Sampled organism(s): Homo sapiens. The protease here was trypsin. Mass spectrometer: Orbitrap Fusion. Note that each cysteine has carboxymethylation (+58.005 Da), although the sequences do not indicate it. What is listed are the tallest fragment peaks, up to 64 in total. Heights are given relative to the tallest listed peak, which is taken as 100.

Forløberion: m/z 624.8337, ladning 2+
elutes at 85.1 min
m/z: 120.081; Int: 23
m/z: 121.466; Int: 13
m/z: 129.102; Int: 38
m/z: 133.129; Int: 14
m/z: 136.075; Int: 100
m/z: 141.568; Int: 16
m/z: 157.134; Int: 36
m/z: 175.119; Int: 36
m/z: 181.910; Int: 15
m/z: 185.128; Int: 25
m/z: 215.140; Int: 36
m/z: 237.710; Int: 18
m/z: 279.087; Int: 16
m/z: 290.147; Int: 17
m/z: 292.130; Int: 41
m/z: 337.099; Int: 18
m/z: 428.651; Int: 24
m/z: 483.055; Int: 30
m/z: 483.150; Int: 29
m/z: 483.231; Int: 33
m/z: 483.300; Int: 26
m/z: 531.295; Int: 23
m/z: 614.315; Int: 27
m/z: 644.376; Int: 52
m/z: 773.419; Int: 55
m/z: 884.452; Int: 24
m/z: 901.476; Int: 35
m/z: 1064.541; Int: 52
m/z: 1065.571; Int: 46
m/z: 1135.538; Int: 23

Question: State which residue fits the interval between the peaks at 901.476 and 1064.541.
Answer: The peaks are 163.065 apart, matching tyrosine (Y) with residue mass 163.063.

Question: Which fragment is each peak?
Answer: [(136.075, "imm. Y"), (157.134, "a2"), (175.119, "y1"), (185.128, "b2"), (290.147, "y2"), (292.130, "YQ internal"), (531.295, "y4"), (644.376, "y5"), (773.419, "y6"), (884.452, "y7-NH3"), (901.476, "y7"), (1064.541, "y8")]

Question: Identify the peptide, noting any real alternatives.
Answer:
1) LAYQELQIDR, confident

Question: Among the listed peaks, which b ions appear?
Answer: b2.

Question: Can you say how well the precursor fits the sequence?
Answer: Expected m/z 624.8328; deviation +1.5 ppm.